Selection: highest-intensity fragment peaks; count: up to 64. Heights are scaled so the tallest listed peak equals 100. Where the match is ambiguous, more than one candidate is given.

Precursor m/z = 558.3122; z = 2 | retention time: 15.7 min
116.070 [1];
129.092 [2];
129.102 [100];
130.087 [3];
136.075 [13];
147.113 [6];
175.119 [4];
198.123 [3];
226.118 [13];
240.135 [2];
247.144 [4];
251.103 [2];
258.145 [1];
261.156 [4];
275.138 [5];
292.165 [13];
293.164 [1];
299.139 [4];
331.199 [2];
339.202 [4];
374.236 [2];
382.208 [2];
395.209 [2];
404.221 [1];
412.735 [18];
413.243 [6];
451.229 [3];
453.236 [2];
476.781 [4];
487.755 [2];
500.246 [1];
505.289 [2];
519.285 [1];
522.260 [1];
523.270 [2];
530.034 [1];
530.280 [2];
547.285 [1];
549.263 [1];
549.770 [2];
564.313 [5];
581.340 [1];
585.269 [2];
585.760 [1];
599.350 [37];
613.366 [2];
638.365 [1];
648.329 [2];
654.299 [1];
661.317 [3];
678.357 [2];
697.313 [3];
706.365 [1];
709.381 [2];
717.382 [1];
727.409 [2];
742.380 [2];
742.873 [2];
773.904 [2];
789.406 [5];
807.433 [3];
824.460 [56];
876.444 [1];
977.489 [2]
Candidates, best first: {"YKPQPQINK": "confident"}
Modified residues: none; Molecular formula: C51H82N14O14; Theoretical neutral mass: 1114.6135 Da; Matched intensity: 78%; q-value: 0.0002
Fragment annotation: 147.11 (y1); 261.16 (y2); 374.24 (y3); 599.35 (y5); 727.41 (y6); 824.46 (y7); 412.74 (y7++); 476.78 (y8++); 292.17 (b2); 742.38 (b6); 129.10 (y1-H2O); 130.09 (y1-NH3); 807.43 (y7-NH3); 404.22 (y7-NH3++); 275.14 (b2-NH3); 500.25 (b4-NH3); 198.12 (int PQ-CO); 226.12 (int PQ); 339.20 (int PQI); 451.23 (int PQPQ); 564.31 (int PQPQI); 678.36 (int PQPQIN); 136.08 (Imm-Y)

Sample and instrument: Sample source (organism): Cricetulus griseus. The sample: strain: CHO-K1 (monoclonal antibody producing); material: cells; medium: SFM-II; treatment: 37 °C (no shift). The enzyme used for digestion was trypsin. Peptides were fragmented with HCD and the spectra were recorded on Orbitrap Eclipse.